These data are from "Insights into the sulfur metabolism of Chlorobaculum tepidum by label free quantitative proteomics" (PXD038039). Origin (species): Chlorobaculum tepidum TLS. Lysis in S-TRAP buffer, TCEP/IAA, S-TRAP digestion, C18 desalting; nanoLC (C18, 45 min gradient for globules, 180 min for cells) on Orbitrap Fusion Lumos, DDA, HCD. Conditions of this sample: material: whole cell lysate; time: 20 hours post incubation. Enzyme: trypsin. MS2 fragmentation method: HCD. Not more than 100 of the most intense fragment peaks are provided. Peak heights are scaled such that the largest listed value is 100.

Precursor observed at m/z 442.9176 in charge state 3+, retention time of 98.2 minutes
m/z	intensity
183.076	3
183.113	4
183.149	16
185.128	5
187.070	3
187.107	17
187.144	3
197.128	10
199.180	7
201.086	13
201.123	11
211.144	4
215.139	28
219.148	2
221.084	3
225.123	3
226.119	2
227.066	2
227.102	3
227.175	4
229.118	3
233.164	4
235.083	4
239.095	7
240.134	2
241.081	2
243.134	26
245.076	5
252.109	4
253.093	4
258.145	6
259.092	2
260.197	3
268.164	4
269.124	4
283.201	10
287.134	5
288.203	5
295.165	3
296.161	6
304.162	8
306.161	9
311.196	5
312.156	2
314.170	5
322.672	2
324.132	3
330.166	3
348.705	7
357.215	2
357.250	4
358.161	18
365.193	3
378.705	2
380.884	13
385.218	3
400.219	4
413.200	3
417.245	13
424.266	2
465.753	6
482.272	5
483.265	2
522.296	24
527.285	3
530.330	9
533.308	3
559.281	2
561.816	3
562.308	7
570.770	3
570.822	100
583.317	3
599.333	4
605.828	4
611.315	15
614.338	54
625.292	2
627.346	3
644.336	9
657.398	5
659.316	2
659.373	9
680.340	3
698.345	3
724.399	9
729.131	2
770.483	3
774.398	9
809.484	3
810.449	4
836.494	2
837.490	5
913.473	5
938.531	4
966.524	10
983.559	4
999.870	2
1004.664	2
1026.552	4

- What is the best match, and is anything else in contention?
  VSPLRDEILER
Confidence: 99%

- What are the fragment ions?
  y(2) (304.162), y(3) (417.245), y(4) (530.330), y(5) (659.373), y(6) (774.398), y(7)++ (465.753), y(8)++ (522.296), y(9)++ (570.822), y(9)+++ (380.884), y(10)++ (614.338), b(2) (187.107), y(2)-NH3 (287.134), y(3)-NH3 (400.219), y(7)-NH3 (913.473), y(8)-NH3 (1026.552), y(9)-H2O++ (561.816), y(9)-NH3++ (562.308), y(10)-NH3++ (605.828), internal DEI (358.161), internal LRD (385.218), internal PLRD (482.272), internal PLRDE (611.315), internal PLRDEI (724.399)